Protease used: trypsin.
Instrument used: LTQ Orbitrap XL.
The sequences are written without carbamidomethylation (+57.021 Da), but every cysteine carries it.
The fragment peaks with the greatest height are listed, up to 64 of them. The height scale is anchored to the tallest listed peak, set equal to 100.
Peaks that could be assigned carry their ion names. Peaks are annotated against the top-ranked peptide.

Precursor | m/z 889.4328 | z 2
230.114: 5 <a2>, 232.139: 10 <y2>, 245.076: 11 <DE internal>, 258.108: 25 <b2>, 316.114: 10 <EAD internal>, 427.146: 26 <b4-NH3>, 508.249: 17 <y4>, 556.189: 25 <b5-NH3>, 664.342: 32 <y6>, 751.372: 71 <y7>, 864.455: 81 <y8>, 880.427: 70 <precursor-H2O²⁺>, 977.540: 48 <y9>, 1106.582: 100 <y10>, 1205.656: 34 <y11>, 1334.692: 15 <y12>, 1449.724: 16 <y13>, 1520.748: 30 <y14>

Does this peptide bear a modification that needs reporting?
No modifications to list.

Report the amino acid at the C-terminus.
That is arginine (R).

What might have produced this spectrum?
QEADEVEILSGVFEGR
Conf.: 99%
Other contenders: none found